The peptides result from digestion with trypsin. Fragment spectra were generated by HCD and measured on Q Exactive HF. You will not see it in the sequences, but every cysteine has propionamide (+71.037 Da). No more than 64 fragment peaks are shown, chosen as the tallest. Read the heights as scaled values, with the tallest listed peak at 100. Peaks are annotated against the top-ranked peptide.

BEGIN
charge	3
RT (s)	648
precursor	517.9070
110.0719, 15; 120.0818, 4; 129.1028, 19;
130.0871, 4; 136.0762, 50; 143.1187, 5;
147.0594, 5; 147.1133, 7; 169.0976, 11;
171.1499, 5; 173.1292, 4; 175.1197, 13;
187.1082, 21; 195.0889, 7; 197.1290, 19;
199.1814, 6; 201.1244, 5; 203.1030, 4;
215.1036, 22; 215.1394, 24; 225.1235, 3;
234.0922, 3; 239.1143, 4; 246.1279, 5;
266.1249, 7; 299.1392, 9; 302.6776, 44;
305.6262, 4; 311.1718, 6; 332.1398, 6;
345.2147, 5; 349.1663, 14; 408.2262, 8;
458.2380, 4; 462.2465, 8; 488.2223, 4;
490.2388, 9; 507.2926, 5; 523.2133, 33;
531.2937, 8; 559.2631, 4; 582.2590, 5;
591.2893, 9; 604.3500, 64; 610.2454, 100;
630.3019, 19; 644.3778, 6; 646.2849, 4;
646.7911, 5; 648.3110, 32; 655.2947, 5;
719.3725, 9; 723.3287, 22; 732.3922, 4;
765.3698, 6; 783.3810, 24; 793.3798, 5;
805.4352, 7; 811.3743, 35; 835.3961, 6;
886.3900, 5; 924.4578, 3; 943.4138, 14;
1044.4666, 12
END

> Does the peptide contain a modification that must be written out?
Nope.

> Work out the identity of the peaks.
y1 +R 175.1197
y2 +C 349.1663
y3 +C 523.2133
y4 +S 610.2454
y4²⁺ 305.6262
y5 +L 723.3287
y6 +Y 886.3900
y7 +G 943.4138
y8 +T 1044.4666
y11²⁺ +AGH 655.2947
y2-NH3 332.1398
y9-H2O²⁺ 582.2590
y11-H2O²⁺ 646.2849
b2-H2O 225.1235
b5-H2O 490.2388
b6-H2O 591.2893
b7-H2O 648.3110
b8-H2O 811.3743
b9-H2O 924.4578
a2 215.1394
int. LS-CO 173.1292
int. GH 195.0889
int. LS 201.1244
int. HT 239.1143
int. AGH 266.1249
imm(H) 110.0719
imm(Y) 136.0762
y11-H2O²⁺ M+1 646.7911

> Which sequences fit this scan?
* ELAGHTGYLSCCR (prob. 99%)

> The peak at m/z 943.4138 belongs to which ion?
Ion y7 is the peak at m/z 943.4138: the last 7 residues (GYLSCCR), charge 1+.

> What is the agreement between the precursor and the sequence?
Taking 517.9063 as the calculated m/z, the error equals +1.4 ppm.